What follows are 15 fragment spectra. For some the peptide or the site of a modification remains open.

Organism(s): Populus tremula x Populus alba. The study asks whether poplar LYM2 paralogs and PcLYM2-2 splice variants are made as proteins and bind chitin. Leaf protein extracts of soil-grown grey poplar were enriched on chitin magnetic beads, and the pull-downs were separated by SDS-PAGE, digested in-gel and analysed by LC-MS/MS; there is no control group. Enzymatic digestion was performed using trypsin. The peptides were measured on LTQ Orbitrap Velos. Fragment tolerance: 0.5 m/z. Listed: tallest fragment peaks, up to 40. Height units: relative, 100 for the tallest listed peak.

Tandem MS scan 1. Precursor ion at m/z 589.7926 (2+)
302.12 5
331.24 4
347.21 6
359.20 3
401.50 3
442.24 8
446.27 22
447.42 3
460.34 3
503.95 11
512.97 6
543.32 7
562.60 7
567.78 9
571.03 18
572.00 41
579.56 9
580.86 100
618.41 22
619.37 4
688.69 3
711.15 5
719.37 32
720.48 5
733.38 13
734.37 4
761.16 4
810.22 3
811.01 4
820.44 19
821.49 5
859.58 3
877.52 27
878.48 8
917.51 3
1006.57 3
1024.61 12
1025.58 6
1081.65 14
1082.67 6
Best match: PGFGTTGDVATR 99%
Fragment matches: 347.21 is y3, 446.27 is y4, 719.37 is y7, 820.44 is y8, 877.52 is y9, 1024.61 is y10, 512.97 is y10^2, 1081.65 is y11, 302.12 is b3, 359.20 is b4, 460.34 is b5, 733.38 is b8, 859.58 is y9-H2O, 1006.57 is y10-H2O, 503.95 is y10-H2O^2, 442.24 is b5-H2O, 331.24 is a4, 618.41 is y6 or b7, 580.86 is prec-H2O^2, 447.42 is y4 isotope, 720.48 is y7 isotope, 734.37 is b8 isotope, 821.49 is y8 isotope, 878.48 is y9 isotope, 1025.58 is y10 isotope, 1082.67 is y11 isotope

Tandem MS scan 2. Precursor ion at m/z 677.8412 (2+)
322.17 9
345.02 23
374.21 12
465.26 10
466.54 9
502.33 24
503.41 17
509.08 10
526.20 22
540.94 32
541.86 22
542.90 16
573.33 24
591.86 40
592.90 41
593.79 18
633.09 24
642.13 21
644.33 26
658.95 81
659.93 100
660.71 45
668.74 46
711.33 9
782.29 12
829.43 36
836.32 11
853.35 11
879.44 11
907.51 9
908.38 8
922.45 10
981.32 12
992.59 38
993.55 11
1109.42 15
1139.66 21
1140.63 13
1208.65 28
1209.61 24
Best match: [+57.0215]-GTFYGQAAQQVK 55%
Fragment matches: 374.21 is y3, 502.33 is y4, 573.33 is y5, 644.33 is y6, 829.43 is y8, 992.59 is y9, 1139.66 is y10, 526.20 is b4, 711.33 is b6, 782.29 is b7, 853.35 is b8, 981.32 is b9, 1109.42 is b10, 1208.65 is b11, 836.32 is b8-NH3, 668.74 is prec-H2O^2, 993.55 is y9 isotope, 1140.63 is y10 isotope, 1209.61 is b11 isotope

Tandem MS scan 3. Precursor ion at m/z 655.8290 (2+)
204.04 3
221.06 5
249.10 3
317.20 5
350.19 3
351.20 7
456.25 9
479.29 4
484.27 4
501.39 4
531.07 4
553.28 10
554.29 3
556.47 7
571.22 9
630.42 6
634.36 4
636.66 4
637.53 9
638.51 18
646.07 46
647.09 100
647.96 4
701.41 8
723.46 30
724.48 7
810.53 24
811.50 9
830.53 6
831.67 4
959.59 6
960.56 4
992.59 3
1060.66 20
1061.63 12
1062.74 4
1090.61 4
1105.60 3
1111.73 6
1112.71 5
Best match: QAGPFSPFQFGK 99%
Fragment matches: 204.04 is y2, 351.20 is y3, 723.46 is y6, 810.53 is y7, 1111.73 is y10, 556.47 is y10^2, 501.39 is b5, 484.27 is b5-NH3, 571.22 is b6-NH3, 1090.61 is b10-NH3, 647.09 is prec-H2O^2, 724.48 is y6 isotope, 811.50 is y7 isotope, 1112.71 is y10 isotope

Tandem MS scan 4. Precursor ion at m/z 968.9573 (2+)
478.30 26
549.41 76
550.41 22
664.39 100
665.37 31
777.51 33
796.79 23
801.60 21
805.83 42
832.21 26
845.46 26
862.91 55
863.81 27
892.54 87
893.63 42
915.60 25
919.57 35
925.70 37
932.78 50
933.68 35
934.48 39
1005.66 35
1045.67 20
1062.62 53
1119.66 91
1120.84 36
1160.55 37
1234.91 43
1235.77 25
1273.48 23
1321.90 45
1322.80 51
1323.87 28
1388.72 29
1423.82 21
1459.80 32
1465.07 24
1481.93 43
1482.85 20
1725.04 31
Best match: IVDQC[+57.0215]SN[+0.9840]GGLDLDAGVFR 98%
Fragment matches: 478.30 is y4, 549.41 is y5, 664.39 is y6, 777.51 is y7, 892.54 is y8, 1005.66 is y9, 1062.62 is y10, 1119.66 is y11, 1234.91 is y12, 1321.90 is y13, 1481.93 is y14, 805.83 is y15^2, 1725.04 is y16, 862.91 is y16^2, 1045.67 is b10, 1160.55 is b11, 1273.48 is b12, 1388.72 is b13, 1459.80 is b14, 801.60 is b7-NH3, 915.60 is b9-NH3, 550.41 is y5 isotope, 665.37 is y6 isotope, 893.63 is y8 isotope, 1120.84 is y11 isotope, 1235.77 is y12 isotope, 1482.85 is y14 isotope

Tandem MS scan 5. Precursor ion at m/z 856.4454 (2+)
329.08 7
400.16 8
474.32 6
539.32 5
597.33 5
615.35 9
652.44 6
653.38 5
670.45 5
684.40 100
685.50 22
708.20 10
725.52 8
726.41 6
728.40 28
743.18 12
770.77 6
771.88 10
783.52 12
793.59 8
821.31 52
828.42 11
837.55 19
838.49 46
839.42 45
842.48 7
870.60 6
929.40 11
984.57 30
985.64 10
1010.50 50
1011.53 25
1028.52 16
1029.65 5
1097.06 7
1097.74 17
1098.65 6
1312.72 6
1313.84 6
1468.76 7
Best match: [+57.0215]-AEAASQINSVPITEPK 60% or AE[+57.0215]AASQINSVPITEPK 10%
Fragment matches (first sequence): 474.32 is y4, 684.40 is y6, 783.52 is y7, 870.60 is y8, 984.57 is y9, 1097.74 is y10, 1312.72 is y12, 329.08 is b3, 400.16 is b4, 615.35 is b6, 728.40 is b7, 842.48 is b8, 929.40 is b9, 1028.52 is b10, 1468.76 is b14, 597.33 is b6-H2O, 1010.50 is b10-H2O, 685.50 is y6 isotope, 985.64 is y9 isotope, 1029.65 is b10 isotope, 1098.65 is y10 isotope, 1313.84 is y12 isotope

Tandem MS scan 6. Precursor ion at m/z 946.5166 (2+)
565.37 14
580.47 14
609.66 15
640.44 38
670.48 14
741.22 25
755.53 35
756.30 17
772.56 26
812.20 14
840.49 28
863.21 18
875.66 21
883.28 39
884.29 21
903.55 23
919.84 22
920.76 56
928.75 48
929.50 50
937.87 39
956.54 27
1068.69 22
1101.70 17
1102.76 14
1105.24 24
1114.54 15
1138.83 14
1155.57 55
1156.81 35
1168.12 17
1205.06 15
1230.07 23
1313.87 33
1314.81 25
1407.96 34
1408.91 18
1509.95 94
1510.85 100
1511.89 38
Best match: IGVLPVSASLDTVGW[+31.9898]FAK 35%
Fragment matches: 640.44 is y5, 840.49 is y7, 1068.69 is y9, 1155.57 is y10, 1313.87 is y12, 1509.95 is y14, 755.53 is y14^2, 812.20 is y15^2, 565.37 is y4-H2O, 919.84 is b10-H2O, 937.87 is prec-H2O^2, 1314.81 is y12 isotope, 1510.85 is y14 isotope

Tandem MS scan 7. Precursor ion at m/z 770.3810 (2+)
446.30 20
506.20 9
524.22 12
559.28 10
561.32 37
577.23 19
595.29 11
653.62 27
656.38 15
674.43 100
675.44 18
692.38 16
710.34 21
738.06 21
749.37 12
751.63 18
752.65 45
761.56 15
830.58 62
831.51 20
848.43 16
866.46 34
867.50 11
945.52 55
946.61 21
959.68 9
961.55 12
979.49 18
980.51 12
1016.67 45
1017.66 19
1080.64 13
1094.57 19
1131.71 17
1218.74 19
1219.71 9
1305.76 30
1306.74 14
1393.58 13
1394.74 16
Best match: SFSSDAN[+0.9840]GVLDSVIK 99%
Fragment matches: 446.30 is y4, 561.32 is y5, 674.43 is y6, 830.58 is y8, 945.52 is y9, 1016.67 is y10, 1131.71 is y11, 1218.74 is y12, 1305.76 is y13, 653.62 is y13^2, 524.22 is b5, 595.29 is b6, 710.34 is b7, 866.46 is b9, 979.49 is b10, 1094.57 is b11, 1393.58 is b14, 656.38 is y6-H2O, 506.20 is b5-H2O, 577.23 is b6-H2O, 692.38 is b7-H2O, 749.37 is b8-H2O, 848.43 is b9-H2O, 961.55 is b10-H2O, 761.56 is prec-H2O^2, 675.44 is y6 isotope, 831.51 is y8 isotope, 867.50 is b9 isotope, 946.61 is y9 isotope, 980.51 is b10 isotope, 1017.66 is y10 isotope, 1219.71 is y12 isotope, 1306.74 is y13 isotope

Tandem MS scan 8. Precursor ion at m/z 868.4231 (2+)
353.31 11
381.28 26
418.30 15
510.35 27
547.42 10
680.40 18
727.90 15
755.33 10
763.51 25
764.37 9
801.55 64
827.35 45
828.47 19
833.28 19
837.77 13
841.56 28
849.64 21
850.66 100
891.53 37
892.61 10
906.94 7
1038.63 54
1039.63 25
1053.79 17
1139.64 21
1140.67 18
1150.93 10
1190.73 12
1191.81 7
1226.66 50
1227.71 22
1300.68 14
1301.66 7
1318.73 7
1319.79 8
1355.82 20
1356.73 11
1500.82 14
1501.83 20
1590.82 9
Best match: LN[-17.0265]AVESTFQDTESIAK 70%
Fragment matches: 418.30 is y4, 547.42 is y5, 763.51 is y7, 891.53 is y8, 1038.63 is y9, 1139.64 is y10, 1226.66 is y11, 1355.82 is y12, 727.90 is y13^2, 381.28 is b4, 510.35 is b5, 1318.73 is b12, 680.40 is b7-H2O, 1300.68 is b12-H2O, 1500.82 is b14-H2O, 1501.83 is b14-NH3, 353.31 is a4, 764.37 is y7 isotope, 892.61 is y8 isotope, 1039.63 is y9 isotope, 1140.67 is y10 isotope, 1227.71 is y11 isotope, 1356.73 is y12 isotope

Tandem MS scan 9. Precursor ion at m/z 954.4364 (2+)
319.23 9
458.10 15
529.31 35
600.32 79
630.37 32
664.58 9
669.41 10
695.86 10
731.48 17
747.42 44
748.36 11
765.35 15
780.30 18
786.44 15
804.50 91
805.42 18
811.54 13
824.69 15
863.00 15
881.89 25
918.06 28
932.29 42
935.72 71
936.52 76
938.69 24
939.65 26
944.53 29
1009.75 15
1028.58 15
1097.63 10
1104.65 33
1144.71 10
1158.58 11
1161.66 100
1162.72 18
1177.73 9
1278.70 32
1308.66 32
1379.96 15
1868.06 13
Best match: [+27.9949]-SIDGGAAFGFPETPEDAAK 40%
Fragment matches: 630.37 is y6, 731.48 is y7, 1104.65 is y10, 1161.66 is y11, 1308.66 is y12, 458.10 is b5, 529.31 is b6, 600.32 is b7, 747.42 is b8, 804.50 is b9, 1177.73 is b12, 1278.70 is b13, 786.44 is b9-H2O, 748.36 is b8 isotope, 805.42 is b9 isotope, 1162.72 is y11 isotope

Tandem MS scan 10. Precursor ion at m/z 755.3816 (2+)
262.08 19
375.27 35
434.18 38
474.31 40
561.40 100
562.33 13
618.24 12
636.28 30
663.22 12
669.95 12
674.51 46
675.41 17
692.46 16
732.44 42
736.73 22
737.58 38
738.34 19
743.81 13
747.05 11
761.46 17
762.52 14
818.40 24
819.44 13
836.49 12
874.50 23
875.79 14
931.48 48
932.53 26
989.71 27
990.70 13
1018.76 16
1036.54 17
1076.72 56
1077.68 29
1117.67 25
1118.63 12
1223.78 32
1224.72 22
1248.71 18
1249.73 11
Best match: [+57.0215]-DNFSDLSLSVISR 60% or D[+57.0215]NFSDLSLSVISR 10%
Fragment matches (first sequence): 262.08 is y2, 375.27 is y3, 474.31 is y4, 561.40 is y5, 674.51 is y6, 761.46 is y7, 874.50 is y8, 989.71 is y9, 1076.72 is y10, 1223.78 is y11, 434.18 is b3, 636.28 is b5, 836.49 is b7, 1036.54 is b9, 1248.71 is b11, 618.24 is b5-H2O, 818.40 is b7-H2O, 931.48 is b8-H2O, 1117.67 is b10-H2O, 562.33 is y5 isotope, 675.41 is y6 isotope, 819.44 is b7-H2O isotope, 932.53 is b8-H2O isotope, 990.70 is y9 isotope, 1077.68 is y10 isotope, 1118.63 is b10-H2O isotope, 1224.72 is y11 isotope, 1249.73 is b11 isotope

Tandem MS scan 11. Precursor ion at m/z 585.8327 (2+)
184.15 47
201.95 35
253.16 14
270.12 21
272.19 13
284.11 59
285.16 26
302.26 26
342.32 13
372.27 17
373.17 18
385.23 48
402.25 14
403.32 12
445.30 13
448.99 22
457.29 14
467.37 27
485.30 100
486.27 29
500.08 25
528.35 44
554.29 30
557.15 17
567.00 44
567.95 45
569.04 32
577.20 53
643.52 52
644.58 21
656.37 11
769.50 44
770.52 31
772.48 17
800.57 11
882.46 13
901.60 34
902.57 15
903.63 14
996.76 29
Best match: LRQ[+0.9840]EGAIINR 98%
Fragment matches: 402.25 is y3, 643.52 is y6, 772.48 is y7, 901.60 is y8, 528.35 is b4, 656.37 is b6, 769.50 is b7, 882.46 is b8, 996.76 is b9, 272.19 is y2-NH3, 253.16 is b2-NH3, 577.20 is prec-H2O^2, 644.58 is y6 isotope, 902.57 is y8 isotope

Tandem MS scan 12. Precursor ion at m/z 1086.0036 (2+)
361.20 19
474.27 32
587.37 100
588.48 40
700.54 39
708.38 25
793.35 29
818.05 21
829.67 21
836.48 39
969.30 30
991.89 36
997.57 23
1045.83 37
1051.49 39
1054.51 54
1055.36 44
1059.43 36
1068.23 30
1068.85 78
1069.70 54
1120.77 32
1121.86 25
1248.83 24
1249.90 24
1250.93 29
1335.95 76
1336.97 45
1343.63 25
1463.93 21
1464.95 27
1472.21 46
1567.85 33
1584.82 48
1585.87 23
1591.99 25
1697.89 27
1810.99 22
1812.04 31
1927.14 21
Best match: C[+57.0215]E[+14.0157]M[+15.9949]EQQSQEYQILLDVK 45% or C[+57.0215]EM[+15.9949]E[+14.0157]QQSQEYQILLDVK 45%
Fragment matches (first sequence): 361.20 is y3, 474.27 is y4, 587.37 is y5, 700.54 is y6, 991.89 is y8, 1120.77 is y9, 1248.83 is y10, 1335.95 is y11, 1463.93 is y12, 1591.99 is y13, 708.38 is b5, 836.48 is b6, 1051.49 is b8, 1343.63 is b10, 1584.82 is b12, 1697.89 is b13, 1810.99 is b14, 588.48 is y5 isotope, 1121.86 is y9 isotope, 1336.97 is y11 isotope, 1585.87 is b12 isotope

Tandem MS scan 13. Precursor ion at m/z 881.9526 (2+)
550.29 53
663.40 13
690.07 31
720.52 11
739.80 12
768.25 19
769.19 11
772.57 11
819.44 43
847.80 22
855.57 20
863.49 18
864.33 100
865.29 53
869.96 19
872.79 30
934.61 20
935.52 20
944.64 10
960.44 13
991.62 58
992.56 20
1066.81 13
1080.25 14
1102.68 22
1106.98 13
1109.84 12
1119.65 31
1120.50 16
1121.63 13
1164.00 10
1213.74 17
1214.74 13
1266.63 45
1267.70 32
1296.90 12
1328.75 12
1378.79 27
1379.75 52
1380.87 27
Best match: LNGVLFQGN[+0.9840]GVIDGSGSK 99%
Fragment matches: 550.29 is y6, 663.40 is y7, 819.44 is y9, 934.61 is y10, 991.62 is y11, 1119.65 is y12, 1266.63 is y13, 1379.75 is y14, 772.57 is b7, 944.64 is b9, 1213.74 is b12, 1328.75 is b13, 992.56 is y11 isotope, 1120.50 is y12 isotope, 1214.74 is b12 isotope, 1267.70 is y13 isotope, 1380.87 is y14 isotope

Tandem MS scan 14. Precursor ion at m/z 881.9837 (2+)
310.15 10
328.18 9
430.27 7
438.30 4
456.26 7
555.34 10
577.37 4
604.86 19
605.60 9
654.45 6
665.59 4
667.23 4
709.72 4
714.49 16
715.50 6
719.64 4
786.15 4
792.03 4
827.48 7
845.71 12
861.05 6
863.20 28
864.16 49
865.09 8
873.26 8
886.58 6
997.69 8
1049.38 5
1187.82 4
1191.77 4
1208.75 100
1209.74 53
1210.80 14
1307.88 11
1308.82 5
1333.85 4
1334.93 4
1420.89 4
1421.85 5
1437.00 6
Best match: [+27.9949]-ISVQVPNLGIHFSPAR 50% or IS[+27.9949]VQVPNLGIHFSPAR 30%
Fragment matches (first sequence): 430.27 is y4, 577.37 is y5, 714.49 is y6, 827.48 is y7, 997.69 is y9, 1208.75 is y11, 604.86 is y11^2, 1307.88 is y12, 654.45 is y12^2, 328.18 is b3, 456.26 is b4, 555.34 is b5, 1333.85 is b12, 1420.89 is b13, 1191.77 is y11-NH3, 310.15 is b3-H2O, 438.30 is b4-H2O, 715.50 is y6 isotope, 1209.74 is y11 isotope, 1308.82 is y12 isotope

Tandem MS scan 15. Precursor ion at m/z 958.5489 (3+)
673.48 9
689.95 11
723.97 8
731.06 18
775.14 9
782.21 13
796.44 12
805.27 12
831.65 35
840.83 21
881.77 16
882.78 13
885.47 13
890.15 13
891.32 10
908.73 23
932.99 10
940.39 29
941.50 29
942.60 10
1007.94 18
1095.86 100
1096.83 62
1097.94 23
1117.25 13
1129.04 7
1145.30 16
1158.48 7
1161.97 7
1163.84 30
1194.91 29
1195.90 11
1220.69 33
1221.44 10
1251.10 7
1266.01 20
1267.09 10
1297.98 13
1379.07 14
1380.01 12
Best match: no peptide assigned